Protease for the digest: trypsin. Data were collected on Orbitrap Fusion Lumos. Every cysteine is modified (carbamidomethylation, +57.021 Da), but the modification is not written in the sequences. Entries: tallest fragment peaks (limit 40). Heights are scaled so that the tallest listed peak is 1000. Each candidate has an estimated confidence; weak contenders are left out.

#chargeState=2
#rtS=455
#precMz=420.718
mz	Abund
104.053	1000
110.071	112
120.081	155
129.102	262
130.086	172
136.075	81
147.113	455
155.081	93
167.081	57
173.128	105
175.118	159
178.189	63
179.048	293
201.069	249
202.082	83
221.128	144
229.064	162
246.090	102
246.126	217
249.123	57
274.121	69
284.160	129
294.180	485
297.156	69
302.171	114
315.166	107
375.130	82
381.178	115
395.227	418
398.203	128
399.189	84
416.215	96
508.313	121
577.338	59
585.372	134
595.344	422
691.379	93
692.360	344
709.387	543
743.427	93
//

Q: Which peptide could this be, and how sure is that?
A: MNSLTFK, 0.99

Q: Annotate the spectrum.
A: 104.053 immonium M | 709.387 y6 | 294.180 y2 | 147.113 y1 | 595.344 y5 | 395.227 y3 | 692.360 y6-NH3 | 129.102 y1-H2O | 130.086 y1-NH3 | 229.064 b2-NH3 | 120.081 immonium F | 221.128 TF-CO internal | 284.160 SLT-H2O internal | 508.313 y4 | 302.171 SLT internal | 315.166 NSL internal | 246.090 b2 | 416.215 NSLT internal | 691.379 y6-H2O | 202.082 NS internal | 297.156 NSL-H2O internal | 577.338 y5-H2O | 249.123 TF internal

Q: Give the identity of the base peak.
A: The peak at m/z 104.053 comes from immonium M, that is, the immonium ion of methionine.

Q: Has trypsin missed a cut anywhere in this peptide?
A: No site was missed.

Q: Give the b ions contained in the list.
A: b2.

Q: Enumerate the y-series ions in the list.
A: y1, y2, y3, y4, y5 and y6.